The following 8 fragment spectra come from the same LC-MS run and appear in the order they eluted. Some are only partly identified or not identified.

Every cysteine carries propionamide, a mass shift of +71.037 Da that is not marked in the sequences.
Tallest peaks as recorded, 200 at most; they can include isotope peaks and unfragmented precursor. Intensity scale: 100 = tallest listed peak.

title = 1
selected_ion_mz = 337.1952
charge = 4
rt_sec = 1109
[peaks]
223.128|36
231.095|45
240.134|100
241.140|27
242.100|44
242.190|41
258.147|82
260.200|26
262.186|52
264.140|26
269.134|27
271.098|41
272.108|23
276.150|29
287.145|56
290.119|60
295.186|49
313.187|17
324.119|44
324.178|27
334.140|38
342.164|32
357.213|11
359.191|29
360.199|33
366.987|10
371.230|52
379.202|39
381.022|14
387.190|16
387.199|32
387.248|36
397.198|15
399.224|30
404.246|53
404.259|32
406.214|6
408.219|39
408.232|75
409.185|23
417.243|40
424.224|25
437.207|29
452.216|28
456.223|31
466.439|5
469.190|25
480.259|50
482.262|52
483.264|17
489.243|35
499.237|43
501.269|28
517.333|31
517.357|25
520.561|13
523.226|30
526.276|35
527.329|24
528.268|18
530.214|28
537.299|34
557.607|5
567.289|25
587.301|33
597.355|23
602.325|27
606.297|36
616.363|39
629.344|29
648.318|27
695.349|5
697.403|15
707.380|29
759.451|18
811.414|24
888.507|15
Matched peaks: 276.150 = y2 +EK, 404.246 = y3 +K, 517.333 = y4 +L, 759.451 = y6 +LE, 888.507 = y7 +E, 357.213 = b3 +VKE, 587.301 = b5 +TE, 258.147 = y2-H2O, 629.344 = y5-NH3, 371.230 = y6-H2O 2+, 811.414 = b7-H2O, 406.214 = b7-H2O 2+
Peptide: VKETELELKEK, good

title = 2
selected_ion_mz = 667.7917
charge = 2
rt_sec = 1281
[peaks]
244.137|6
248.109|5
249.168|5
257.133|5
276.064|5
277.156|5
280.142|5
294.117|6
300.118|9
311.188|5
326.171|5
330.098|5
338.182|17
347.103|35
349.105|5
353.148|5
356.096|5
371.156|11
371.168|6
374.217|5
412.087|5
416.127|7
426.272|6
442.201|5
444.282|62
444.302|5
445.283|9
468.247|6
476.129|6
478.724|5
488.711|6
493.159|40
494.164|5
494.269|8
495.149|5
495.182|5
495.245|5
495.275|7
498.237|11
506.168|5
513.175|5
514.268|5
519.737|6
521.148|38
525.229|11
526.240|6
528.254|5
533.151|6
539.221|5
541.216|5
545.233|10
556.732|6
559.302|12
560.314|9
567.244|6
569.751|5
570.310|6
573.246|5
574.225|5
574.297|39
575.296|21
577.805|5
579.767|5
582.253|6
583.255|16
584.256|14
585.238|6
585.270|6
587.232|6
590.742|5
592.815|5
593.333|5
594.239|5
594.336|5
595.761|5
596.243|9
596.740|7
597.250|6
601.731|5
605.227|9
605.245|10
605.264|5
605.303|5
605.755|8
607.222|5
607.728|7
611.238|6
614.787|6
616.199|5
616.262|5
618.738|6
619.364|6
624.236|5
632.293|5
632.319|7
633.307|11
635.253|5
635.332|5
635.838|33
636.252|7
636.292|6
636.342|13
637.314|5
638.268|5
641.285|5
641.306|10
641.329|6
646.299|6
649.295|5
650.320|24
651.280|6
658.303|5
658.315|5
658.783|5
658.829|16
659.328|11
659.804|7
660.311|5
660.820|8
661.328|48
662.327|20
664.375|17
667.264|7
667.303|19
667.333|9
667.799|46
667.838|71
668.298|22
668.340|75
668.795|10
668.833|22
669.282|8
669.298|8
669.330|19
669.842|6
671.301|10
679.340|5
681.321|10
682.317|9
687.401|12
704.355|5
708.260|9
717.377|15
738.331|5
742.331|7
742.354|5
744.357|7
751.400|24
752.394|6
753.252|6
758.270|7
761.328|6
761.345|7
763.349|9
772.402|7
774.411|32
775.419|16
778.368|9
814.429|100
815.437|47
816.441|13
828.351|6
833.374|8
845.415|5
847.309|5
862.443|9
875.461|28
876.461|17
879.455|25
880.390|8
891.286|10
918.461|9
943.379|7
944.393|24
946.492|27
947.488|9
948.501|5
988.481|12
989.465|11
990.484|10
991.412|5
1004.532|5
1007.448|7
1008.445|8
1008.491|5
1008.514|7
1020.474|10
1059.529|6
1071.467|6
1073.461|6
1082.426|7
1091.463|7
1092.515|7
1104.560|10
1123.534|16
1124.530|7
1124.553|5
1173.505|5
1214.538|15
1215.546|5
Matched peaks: 444.282 = y4, 559.302 = y5 +D, 717.377 = y7 +SA, 814.429 = y8 +P, 988.481 = y9 +C, 347.103 = b3 +CGD, 521.148 = b4 +C, 891.286 = b8, 426.272 = y4-H2O, 658.783 = prec-H2O 2+, 371.156 = internal-PSAD, 445.283 = y4 isotope, 815.437 = y8 isotope, 816.441 = y8 2nd isotope
Peptide: CGDCPSADPTVK, good
Further peaks fit a co-eluting peptide: NM[Oxidation]QDM[Oxidation]VEDYR (2+), giving 338.182 = y2, 582.253 = y4, 681.321 = y5, 828.351 = y6, 943.379 = y7

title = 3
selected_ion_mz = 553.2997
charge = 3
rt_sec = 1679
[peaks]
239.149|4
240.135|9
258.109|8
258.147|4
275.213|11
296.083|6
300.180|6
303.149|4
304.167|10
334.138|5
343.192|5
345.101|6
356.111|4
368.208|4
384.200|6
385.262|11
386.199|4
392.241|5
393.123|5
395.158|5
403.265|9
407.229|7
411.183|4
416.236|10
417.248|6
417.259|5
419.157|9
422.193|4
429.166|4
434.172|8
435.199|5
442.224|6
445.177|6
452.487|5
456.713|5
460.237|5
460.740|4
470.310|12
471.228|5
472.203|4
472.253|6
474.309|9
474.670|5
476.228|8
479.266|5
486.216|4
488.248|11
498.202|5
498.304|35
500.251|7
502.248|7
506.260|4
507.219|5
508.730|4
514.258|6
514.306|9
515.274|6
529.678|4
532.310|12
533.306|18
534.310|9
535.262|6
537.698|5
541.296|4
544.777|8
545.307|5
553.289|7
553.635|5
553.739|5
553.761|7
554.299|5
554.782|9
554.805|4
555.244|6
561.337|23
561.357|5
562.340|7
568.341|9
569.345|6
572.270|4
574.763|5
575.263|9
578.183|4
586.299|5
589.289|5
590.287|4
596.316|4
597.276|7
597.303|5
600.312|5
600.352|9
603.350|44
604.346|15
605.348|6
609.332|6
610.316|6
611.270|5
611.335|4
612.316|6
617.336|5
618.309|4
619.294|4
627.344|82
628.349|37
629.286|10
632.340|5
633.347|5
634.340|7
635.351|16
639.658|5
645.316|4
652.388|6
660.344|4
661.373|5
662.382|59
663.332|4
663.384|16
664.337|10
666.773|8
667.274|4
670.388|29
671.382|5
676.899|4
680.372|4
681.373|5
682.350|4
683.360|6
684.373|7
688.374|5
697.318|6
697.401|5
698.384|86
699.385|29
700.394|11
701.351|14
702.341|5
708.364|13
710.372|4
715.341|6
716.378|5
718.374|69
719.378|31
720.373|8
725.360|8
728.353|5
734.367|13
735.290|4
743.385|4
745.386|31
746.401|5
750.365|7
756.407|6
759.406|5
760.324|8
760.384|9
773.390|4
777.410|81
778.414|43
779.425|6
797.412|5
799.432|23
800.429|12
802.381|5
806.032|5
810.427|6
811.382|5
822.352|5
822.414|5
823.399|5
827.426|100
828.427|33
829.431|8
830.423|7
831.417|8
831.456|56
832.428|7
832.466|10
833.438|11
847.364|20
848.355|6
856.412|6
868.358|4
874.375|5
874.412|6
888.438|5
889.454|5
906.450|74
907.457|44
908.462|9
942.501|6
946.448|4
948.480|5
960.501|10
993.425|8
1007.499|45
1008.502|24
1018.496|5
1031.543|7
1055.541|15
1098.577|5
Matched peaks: 275.213 = y2 +KK, 403.265 = y3 +Q, 532.310 = y4 +E, 603.350 = y5 +A, 718.374 = y6 +D, 831.456 = y7 +L, 416.236 = y7 2+, 960.501 = y8 +E, 1031.543 = y9 +A, 498.304 = b4, 627.344 = b5 +E, 698.384 = b6 +A, 827.426 = b7 +E, 1055.541 = b9 +LD, 514.306 = y4-H2O, 258.147 = y4-NH3 2+, 701.351 = y6-NH3, 407.229 = y7-H2O 2+, 942.501 = y8-H2O, 239.149 = b2-NH3, 609.332 = b5-H2O, 610.316 = b5-NH3, 680.372 = b6-H2O, 470.310 = a4, 670.388 = a6, 799.432 = a7, 628.349 = b5 isotope, 699.385 = b6 isotope, 700.394 = b6 2nd isotope, 719.378 = y6 isotope, 800.429 = a7 isotope, 828.427 = b7 isotope, 829.431 = b7 2nd isotope, 832.466 = y7 isotope
Peptide: VRELEAELDAEQKK, firm
Further peaks fit a co-eluting peptide: VTEDTSSVLR (2+), giving 561.337 = y5, 662.382 = y6, 777.410 = y7, 906.450 = y8, 1007.499 = y9

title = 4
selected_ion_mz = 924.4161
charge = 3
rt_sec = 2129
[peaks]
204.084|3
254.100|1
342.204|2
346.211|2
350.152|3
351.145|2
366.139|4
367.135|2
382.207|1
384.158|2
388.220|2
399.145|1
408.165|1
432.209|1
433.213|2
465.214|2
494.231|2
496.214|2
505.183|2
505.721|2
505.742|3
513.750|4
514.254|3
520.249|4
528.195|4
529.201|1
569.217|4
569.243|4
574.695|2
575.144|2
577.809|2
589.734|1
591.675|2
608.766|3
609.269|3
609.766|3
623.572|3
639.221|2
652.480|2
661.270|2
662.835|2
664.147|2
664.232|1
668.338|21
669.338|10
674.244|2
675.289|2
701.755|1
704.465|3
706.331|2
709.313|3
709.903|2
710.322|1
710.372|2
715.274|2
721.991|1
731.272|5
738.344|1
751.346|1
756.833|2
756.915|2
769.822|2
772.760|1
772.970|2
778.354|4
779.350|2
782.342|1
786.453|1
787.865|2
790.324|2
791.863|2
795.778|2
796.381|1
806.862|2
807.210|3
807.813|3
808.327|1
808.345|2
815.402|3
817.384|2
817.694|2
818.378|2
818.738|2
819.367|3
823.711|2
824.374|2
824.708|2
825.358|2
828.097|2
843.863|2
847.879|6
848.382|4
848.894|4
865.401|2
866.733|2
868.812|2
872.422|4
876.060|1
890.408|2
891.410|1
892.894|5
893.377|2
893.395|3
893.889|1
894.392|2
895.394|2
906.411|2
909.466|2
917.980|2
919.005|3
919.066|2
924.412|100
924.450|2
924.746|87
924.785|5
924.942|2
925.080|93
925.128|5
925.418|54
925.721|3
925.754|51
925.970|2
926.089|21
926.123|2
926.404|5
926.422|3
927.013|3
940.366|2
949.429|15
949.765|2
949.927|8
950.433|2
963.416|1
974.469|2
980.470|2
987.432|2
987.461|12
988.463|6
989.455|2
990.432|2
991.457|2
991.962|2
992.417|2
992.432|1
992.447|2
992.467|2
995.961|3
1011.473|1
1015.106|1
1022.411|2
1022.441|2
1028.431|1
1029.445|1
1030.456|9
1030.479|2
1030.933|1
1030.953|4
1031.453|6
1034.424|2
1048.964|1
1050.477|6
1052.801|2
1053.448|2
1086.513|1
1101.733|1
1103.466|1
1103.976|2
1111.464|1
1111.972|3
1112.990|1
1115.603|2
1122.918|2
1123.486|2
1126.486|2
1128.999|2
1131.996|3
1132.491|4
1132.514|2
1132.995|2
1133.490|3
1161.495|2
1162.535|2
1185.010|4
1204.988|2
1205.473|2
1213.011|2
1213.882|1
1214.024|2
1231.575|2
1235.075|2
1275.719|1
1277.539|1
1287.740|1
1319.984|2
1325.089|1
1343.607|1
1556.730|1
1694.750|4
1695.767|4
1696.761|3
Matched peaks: 346.211 = y3 +QAK, 520.249 = y4 +C, 890.408 = y8, 987.461 = y9 +P, 494.231 = y9 2+, 1086.513 = y10 +V, 778.354 = y15 2+, 991.457 = y19 2+, 1048.964 = y20 2+ +D, 432.209 = b4, 675.289 = b6 +NE, 790.324 = b7 +D, 608.766 = b11 2+, 892.894 = b17 2+, 1126.486 = b22 2+, 1277.539 = b24 2+ +CQ, 1161.495 = y22-H2O 2+, 990.432 = b9-H2O, 1204.988 = b23-NH3 2+, 924.412 = prec 3+, 609.269 = b11 2+ isotope, 609.766 = b11 2+ 2nd isotope, 891.410 = y8 isotope, 893.395 = b17 2+ isotope, 893.889 = b17 2+ 2nd isotope, 894.392 = b17 2+ 3rd isotope, 924.746 = prec 3+ isotope, 925.080 = prec 3+ 2nd isotope, 925.418 = prec 3+ 3rd isotope, 988.463 = y9 isotope, 991.962 = y19 2+ isotope
Peptide: SSEKNEDFAAHPGEDAVPTGPDCQAK, tentative

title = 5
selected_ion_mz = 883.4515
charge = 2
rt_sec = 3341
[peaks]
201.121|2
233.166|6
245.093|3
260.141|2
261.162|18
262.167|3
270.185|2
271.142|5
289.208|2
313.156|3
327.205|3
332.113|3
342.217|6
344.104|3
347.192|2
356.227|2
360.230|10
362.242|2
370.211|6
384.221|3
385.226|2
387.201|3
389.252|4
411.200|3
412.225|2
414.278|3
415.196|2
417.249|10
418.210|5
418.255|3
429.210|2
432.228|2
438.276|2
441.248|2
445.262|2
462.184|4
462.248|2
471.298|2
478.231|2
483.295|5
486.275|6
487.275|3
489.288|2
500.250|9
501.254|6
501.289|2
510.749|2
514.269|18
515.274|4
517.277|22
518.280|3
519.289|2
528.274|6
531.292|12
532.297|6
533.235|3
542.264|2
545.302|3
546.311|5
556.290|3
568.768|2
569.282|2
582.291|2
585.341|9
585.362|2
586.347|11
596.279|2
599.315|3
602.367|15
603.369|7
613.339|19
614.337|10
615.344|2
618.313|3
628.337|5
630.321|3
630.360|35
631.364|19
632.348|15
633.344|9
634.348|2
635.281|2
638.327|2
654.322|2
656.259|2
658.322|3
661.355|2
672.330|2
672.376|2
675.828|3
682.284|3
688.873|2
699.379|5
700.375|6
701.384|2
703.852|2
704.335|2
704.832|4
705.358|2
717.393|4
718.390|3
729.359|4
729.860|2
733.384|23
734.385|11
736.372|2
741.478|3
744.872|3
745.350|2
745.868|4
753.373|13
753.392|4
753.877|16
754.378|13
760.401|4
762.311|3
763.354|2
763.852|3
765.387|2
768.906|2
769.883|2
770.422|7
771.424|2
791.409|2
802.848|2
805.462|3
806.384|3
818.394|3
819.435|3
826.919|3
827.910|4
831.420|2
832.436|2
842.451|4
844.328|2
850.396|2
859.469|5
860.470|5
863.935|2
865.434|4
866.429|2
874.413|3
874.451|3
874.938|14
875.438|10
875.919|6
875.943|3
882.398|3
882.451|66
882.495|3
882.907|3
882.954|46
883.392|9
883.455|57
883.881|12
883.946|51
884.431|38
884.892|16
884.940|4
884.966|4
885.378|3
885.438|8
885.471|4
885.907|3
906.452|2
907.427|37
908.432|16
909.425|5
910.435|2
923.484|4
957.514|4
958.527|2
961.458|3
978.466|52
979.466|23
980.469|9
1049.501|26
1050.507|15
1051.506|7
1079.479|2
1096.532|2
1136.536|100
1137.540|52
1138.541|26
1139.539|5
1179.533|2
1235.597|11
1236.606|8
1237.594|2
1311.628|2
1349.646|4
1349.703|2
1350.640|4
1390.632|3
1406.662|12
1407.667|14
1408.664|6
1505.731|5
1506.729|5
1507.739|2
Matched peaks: 545.302 = y4, 632.348 = y5 +S, 733.384 = y6 +T, 907.427 = y7 +C, 978.466 = y8 +A, 1049.501 = y9 +A, 1136.536 = y10 +S, 568.768 = y10 2+, 1235.597 = y11 +V, 618.313 = y11 2+, 1406.662 = y13 +GN, 703.852 = y13 2+, 1505.731 = y14 +V, 753.373 = y14 2+, 826.919 = y15 2+ +F, 261.162 = b2 +IF, 360.230 = b3 +V, 417.249 = b4 +G, 531.292 = b5 +N, 630.360 = b6 +V, 717.393 = b7 +S, 859.469 = b9 +AA, 1349.646 = b13, 528.274 = y4-NH3, 961.458 = y8-NH3, 744.872 = y14-NH3 2+, 818.394 = y15-NH3 2+, 342.217 = b3-H2O, 514.269 = b5-NH3, 613.339 = b6-NH3, 699.379 = b7-H2O, 700.375 = b7-NH3, 770.422 = b8-H2O, 842.451 = b9-NH3, 233.166 = a2, 389.252 = a4, 602.367 = a6, 874.451 = prec-H2O 2+, 874.938 = prec-NH3 2+, 271.142 = internal-VGN, 370.211 = internal-VGNV, 418.210 = internal-FVGN, 262.167 = b2 isotope, 418.255 = b4 isotope, 515.274 = b5-NH3 isotope, 532.297 = b5 isotope, 603.369 = a6 isotope, 614.337 = b6-NH3 isotope, 615.344 = b6-NH3 2nd isotope, 631.364 = b6 isotope, 701.384 = b7-NH3 isotope, 734.385 = y6 isotope, 753.877 = y14 2+ isotope, 754.378 = y14 2+ 2nd isotope, 771.424 = b8-H2O isotope, 860.470 = b9 isotope, 875.438 = prec-NH3 2+ isotope, 875.943 = prec-NH3 2+ 2nd isotope, 908.432 = y7 isotope, 979.466 = y8 isotope, 980.469 = y8 2nd isotope, 1050.507 = y9 isotope, 1051.506 = y9 2nd isotope, 1137.540 = y10 isotope, 1138.541 = y10 2nd isotope, 1139.539 = y10 3rd isotope, 1236.606 = y11 isotope, 1350.640 = b13 isotope, 1407.667 = y13 isotope, 1408.664 = y13 2nd isotope, 1506.729 = y14 isotope, 1507.739 = y14 2nd isotope
Peptide: IFVGNVSAACTSQELR, firm

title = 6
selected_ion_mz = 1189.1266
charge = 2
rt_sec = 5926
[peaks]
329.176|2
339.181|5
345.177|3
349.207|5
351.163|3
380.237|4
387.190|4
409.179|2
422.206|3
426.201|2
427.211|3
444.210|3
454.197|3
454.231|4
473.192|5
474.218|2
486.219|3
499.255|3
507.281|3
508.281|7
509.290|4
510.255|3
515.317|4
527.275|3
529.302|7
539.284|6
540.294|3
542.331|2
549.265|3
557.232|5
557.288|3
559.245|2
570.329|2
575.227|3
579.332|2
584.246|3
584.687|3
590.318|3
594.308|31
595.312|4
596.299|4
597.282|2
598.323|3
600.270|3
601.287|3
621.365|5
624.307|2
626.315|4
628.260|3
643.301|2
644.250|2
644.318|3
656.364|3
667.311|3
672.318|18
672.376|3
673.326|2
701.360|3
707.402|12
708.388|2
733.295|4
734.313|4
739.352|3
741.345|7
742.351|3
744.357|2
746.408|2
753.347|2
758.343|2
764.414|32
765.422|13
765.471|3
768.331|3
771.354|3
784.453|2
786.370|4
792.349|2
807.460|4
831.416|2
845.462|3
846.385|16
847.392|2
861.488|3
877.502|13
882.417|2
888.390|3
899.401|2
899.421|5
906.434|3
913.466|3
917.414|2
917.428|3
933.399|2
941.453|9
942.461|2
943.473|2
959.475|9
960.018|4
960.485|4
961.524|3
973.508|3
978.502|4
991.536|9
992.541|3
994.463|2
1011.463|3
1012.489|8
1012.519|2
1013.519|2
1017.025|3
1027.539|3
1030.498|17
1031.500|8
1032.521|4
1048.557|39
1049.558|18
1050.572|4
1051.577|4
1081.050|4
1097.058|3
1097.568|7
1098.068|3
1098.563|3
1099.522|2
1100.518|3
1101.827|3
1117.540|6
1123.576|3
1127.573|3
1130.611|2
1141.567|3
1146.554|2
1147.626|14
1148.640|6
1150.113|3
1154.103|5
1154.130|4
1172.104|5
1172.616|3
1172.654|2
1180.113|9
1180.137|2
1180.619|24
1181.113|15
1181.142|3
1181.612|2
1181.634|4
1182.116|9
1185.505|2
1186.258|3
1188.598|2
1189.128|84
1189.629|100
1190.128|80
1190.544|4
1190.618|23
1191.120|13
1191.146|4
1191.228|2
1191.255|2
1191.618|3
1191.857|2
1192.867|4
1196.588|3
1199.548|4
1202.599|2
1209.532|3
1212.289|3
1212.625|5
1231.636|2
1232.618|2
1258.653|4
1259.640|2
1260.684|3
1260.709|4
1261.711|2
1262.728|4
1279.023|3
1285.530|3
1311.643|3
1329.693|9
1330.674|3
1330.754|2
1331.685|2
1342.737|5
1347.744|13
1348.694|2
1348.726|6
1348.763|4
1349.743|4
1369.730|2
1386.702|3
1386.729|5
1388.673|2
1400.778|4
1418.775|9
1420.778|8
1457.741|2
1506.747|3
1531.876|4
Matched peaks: 349.207 = y3 +TTK, 507.281 = y5 +GT, 594.308 = y6 +S, 707.402 = y7 +I, 764.414 = y8 +G, 877.502 = y9 +L, 991.536 = y10 +N, 1048.557 = y11 +G, 1147.626 = y12 +V, 1260.709 = y13 +L, 1347.744 = y14 +S, 1418.775 = y15 +A, 1531.876 = y16 +L, 1097.058 = y23 2+, 329.176 = b4, 444.210 = b5 +D, 557.288 = b6 +L, 672.318 = b7 +D, 846.385 = b9 +SS, 959.475 = b10 +L, 1030.498 = b11 +A, 1117.540 = b12 +S, 1329.693 = b14 +LV, 1386.702 = b15 +G, 746.408 = y8-H2O, 1130.611 = y12-NH3, 1400.778 = y15-H2O, 426.201 = b5-H2O, 539.284 = b6-H2O, 741.345 = b8-H2O, 941.453 = b10-H2O, 1012.489 = b11-H2O, 1099.522 = b12-H2O, 1212.625 = b13-H2O, 1180.113 = prec-H2O 2+, 1180.619 = prec-NH3 2+, 1189.128 = prec 2+, 595.312 = y6 isotope, 673.326 = b7 isotope, 742.351 = b8-H2O isotope, 765.422 = y8 isotope, 847.392 = b9 isotope, 942.461 = b10-H2O isotope, 943.473 = b10-H2O 2nd isotope, 960.485 = b10 isotope, 992.541 = y10 isotope, 1031.500 = b11 isotope, 1049.558 = y11 isotope, 1097.568 = y23 2+ isotope, 1098.068 = y23 2+ 2nd isotope, 1098.563 = y23 2+ 3rd isotope, 1181.113 = prec-NH3 2+ isotope, 1181.612 = prec-NH3 2+ 2nd isotope, 1189.629 = prec 2+ isotope, 1190.128 = prec 2+ 2nd isotope, 1261.711 = y13 isotope
Peptide: ALGSDLDSSLASLVGNLGISGTTTK, firm

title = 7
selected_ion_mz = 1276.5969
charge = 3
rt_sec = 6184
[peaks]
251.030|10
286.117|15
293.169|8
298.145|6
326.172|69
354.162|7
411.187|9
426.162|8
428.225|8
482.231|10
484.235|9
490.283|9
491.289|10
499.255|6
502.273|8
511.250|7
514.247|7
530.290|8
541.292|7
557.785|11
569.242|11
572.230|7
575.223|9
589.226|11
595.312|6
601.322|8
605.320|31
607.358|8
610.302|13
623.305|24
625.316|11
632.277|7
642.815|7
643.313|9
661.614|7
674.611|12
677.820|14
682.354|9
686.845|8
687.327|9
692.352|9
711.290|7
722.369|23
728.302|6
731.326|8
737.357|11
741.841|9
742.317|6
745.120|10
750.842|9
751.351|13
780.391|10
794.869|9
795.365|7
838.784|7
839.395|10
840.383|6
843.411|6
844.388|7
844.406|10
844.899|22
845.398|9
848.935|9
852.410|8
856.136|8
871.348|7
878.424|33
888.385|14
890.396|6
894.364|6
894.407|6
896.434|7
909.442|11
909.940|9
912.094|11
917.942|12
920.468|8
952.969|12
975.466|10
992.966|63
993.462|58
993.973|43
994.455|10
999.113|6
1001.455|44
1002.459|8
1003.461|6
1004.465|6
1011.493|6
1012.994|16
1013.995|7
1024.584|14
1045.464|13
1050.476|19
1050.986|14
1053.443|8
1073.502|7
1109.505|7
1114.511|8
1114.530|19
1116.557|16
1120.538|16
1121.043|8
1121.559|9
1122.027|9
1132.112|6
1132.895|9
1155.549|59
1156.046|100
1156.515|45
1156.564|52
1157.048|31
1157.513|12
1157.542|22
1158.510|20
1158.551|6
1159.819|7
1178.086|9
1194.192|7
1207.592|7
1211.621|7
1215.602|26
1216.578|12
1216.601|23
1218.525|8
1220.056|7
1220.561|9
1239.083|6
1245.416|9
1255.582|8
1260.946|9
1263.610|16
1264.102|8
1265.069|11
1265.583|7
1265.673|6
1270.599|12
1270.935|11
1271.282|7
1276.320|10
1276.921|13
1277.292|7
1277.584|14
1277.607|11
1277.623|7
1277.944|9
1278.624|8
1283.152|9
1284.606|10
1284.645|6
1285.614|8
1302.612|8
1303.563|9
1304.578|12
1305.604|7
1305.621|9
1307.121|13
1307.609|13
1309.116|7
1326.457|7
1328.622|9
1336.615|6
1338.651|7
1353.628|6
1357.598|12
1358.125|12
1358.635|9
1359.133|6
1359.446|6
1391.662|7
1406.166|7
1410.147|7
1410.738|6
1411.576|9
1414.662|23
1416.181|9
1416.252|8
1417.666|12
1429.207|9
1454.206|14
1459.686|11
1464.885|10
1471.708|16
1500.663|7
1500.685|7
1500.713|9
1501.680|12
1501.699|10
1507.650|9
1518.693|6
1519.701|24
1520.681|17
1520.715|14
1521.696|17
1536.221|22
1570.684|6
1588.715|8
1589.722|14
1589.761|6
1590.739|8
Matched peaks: 490.283 = y4, 605.320 = y5 +D, 878.424 = y7 +CV, 1156.515 = y9 +YD, 1303.563 = y10 +F, 1588.715 = y13 +GDL, 794.869 = y13 2+, 844.406 = y14 2+ +V, 992.966 = y17 2+ +PAE, 1050.476 = y18 2+ +D, 1155.549 = y20 2+ +PL, 1220.056 = y21 2+ +E, 1307.121 = y23 2+ +SS, 1357.598 = y24 2+ +T, 499.255 = b5, 888.385 = b8 +MEE, 1001.455 = b9 +I, 1114.530 = b10 +L, 1215.602 = b11 +T, 1302.612 = b12 +S, 1518.693 = b14 +SE, 1570.684 = y13-H2O, 411.187 = b4-NH3, 482.231 = b5-NH3, 742.317 = b7-NH3, 871.348 = b8-NH3, 1284.606 = b12-H2O, 1500.713 = b14-H2O, 1501.680 = b14-NH3, 1270.599 = prec-H2O 3+, 326.172 = internal-PLD, 623.305 = internal-PLDPAE, 795.365 = y13 2+ isotope, 993.462 = y17 2+ isotope, 993.973 = y17 2+ 2nd isotope, 1002.459 = b9 isotope, 1003.461 = b9 2nd isotope, 1004.465 = b9 3rd isotope, 1050.986 = y18 2+ isotope, 1156.046 = y20 2+ isotope, 1157.513 = y9 isotope, 1216.601 = b11 isotope, 1220.561 = y21 2+ isotope, 1270.935 = prec-H2O 3+ isotope, 1285.614 = b12-H2O isotope, 1589.722 = y13 isotope, 1590.739 = y13 2nd isotope
Peptide: QGLEAMEEILTSSEPLDPAEVGDLFYDCVDTEIK, good

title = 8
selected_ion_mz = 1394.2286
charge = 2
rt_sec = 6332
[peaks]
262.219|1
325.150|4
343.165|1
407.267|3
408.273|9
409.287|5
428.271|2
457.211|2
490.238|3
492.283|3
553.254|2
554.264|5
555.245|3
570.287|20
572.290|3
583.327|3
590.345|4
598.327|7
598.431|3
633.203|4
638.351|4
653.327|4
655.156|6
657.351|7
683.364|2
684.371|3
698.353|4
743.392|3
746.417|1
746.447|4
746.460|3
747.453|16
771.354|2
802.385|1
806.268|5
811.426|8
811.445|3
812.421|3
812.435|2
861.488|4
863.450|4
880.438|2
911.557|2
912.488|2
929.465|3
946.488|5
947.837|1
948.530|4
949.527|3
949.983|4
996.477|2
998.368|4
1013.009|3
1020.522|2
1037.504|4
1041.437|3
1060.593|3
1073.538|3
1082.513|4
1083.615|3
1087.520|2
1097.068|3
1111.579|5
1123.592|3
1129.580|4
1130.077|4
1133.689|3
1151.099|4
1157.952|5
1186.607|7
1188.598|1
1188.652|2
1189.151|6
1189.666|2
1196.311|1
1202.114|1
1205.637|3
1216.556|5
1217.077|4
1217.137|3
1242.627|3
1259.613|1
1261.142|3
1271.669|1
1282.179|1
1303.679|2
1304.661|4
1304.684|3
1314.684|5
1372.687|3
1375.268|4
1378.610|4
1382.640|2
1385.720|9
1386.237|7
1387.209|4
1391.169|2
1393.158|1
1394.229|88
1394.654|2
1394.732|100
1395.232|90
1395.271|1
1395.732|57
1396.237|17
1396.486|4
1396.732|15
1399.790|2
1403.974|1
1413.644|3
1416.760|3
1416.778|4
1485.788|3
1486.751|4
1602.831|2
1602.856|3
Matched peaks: 407.267 = y3 +LFK, 746.447 = y6 +PEL, 1060.593 = y9 +LSN, 1188.652 = y10 +Q, 1303.679 = y11 +D, 1416.778 = y12 +L, 570.287 = b6, 683.364 = b7 +I, 811.426 = b8 +Q, 1073.538 = b10 +DF, 1186.607 = b11 +I, 1271.669 = y23-NH3 2+, 553.254 = b6-NH3, 1385.720 = prec-NH3 2+, 1394.229 = prec 2+, 812.435 = b8 isotope, 1189.666 = y10 isotope, 1304.684 = y11 isotope, 1394.732 = prec 2+ isotope, 1395.232 = prec 2+ 2nd isotope, 1395.732 = prec 2+ 3rd isotope
Peptide: LDQGGVIQDFINALDQLSNPELLFK, good

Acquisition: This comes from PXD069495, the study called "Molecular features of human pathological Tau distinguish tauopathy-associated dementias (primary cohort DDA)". This sample is of Homo sapiens origin. Proteolytic enzyme: trypsin. Which instrument? timsTOF Pro.